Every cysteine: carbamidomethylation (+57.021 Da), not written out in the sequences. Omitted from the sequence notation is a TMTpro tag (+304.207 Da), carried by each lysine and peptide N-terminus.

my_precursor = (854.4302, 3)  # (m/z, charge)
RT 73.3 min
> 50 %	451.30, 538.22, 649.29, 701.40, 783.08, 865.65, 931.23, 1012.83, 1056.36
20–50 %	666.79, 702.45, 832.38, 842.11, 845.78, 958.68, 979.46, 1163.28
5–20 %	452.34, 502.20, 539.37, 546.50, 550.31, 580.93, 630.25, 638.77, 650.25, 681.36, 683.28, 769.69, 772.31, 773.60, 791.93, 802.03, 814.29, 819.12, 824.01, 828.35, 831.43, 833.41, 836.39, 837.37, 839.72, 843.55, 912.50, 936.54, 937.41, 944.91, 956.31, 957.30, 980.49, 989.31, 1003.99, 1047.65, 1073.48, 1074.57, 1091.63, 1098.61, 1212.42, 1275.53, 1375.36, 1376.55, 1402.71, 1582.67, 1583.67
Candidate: NTEPVLDSDGSYFMYSK
Estimated confidence: confident, 99%
Alternatives: none
Modified residues: only the fixed ones | Formula: C102[13C]14H175N21[15N]4O37S | Theoretical neutral mass: 2560.2653 Da | Precursor mass error: +1.4 ppm | Bond coverage: 11 of 16
Fragment annotation:
451.30	y1
538.22	y2
701.40	y3
832.38	y4
979.46	y5
649.29	b3
958.68	b6
1073.48	b7
580.93	b8^2+
1275.53	b9
638.77	b9^2+
666.79	b10^2+
1582.67	b12
791.93	b12^2+
865.65	b13^2+
931.23	b14^2+
1012.83	b15^2+
1056.36	b16^2+
683.28	y3-H2O
502.20	b2-H2O
828.35	b5-NH3
1402.71	b11-NH3
783.08	b12-H2O^2+
452.34	y1 isotope
539.37	y2 isotope
650.25	b3 isotope
702.45	y3 isotope
833.41	y4 isotope
980.49	y5 isotope
1074.57	b7 isotope
1583.67	b12 isotope

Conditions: Sample organism: Homo sapiens. The protease used was trypsin. Recorded with CID fragmentation (instrument: Orbitrap Fusion Lumos). Low-resolution MS/MS; allow 0.5 m/z on fragment masses.